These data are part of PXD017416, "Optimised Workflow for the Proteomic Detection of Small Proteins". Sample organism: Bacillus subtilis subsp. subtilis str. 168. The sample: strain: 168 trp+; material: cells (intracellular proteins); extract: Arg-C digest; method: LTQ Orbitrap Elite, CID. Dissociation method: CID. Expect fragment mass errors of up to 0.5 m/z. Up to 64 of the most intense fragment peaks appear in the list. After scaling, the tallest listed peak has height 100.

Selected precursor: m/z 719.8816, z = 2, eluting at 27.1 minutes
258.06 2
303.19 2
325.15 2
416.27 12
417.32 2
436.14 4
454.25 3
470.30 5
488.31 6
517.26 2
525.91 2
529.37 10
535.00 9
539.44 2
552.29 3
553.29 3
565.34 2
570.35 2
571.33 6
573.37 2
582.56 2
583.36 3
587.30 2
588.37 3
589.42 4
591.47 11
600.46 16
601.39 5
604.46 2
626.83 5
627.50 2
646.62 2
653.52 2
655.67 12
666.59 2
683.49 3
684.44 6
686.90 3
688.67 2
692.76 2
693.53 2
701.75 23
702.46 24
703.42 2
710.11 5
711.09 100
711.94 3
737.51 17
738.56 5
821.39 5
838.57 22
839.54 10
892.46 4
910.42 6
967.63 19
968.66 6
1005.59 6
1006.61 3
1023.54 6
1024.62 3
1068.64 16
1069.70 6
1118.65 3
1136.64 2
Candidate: EGALTETHAILQR, probability 0.99
Mods: none; Intensity explained: 73%; Backbone bonds with an ion: 10 of 12; Species: Bacillus subtilis; Precursor neutral mass: 1437.749 Da; Peptide ends: one end was not made by the enzyme
Fragment assignments: 303.19 y2, 416.27 y3, 417.32 y3 13C, 454.25 b5-H2O, 529.37 y4, 535.00 y9++, 573.37 a6, 591.47 y10++, 600.46 y5, 601.39 b6, 655.67 y12++, 684.44 b7-H2O, 702.46 b7, 703.42 b7 13C, 711.09 precursor-H2O++, 737.51 y6, 738.56 y6 13C, 821.39 b8-H2O, 838.57 y7, 892.46 b9-H2O, 910.42 b9, 967.63 y8, 968.66 y8 13C, 1005.59 b10-H2O, 1006.61 b10-H2O 13C, 1023.54 b10, 1024.62 b10 13C, 1068.64 y9, 1069.70 y9 13C, 1118.65 b11-H2O, 1136.64 b11